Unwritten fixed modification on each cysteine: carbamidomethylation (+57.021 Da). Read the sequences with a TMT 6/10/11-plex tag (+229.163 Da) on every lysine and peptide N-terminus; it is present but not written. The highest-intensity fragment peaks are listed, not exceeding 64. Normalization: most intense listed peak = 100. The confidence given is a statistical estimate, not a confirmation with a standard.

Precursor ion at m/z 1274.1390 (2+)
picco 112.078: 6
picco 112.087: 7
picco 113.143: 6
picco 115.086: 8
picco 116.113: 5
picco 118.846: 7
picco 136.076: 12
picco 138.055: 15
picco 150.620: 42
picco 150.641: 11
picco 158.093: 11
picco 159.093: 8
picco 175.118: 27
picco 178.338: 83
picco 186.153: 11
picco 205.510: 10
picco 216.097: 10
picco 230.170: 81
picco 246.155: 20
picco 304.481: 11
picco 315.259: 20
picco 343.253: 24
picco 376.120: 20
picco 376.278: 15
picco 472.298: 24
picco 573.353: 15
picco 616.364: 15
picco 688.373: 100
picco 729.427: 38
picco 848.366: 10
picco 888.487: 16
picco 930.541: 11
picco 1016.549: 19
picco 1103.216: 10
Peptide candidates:
#1 LETDISQIQGEMEDIIQEAR [0.90]
Elemental formula: C104[13C]4H180N27[15N]O40S
Calculated mass: 2546.2737 Da
Mass error: -4.0 ppm
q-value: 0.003
Protein: Myosin-1 (MYH1, P12882)
Species: Homo sapiens
Measured neutral mass: 2546.263 Da
Order not shown by the fragments: I5-S6, I8-D14, I15-E18
Annotated peaks: y(1) at 175.12; y(2) at 246.16; y(6) at 729.43; b(1) at 343.25; b(2) at 472.30; b(3) at 573.35; b(4) at 688.37; b(6) at 888.49; b(7) at 1016.55; y(1)-NH3 at 158.09; a(1) at 315.26; int(SQ) at 216.10; int(MED) at 376.12; imm(R-NH3) at 112.09; cleaved tag at 230.17

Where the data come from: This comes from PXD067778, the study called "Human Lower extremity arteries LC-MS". This sample is of Homo sapiens origin. The study screens proteins in lower extremity arteries from patients with type 2 diabetes and from non-diabetic controls to find therapeutic targets for diabetic vascular complications. Three diabetic and three control artery samples, obtained at amputation, were labelled with a 6-plex TMT and measured together in repeated injections. Recorded for this sample: material: lower extremity artery. Enzymatic digestion was performed using trypsin. The peptide ions were fragmented by HCD; the mass spectrometer was TripleTOF 5600.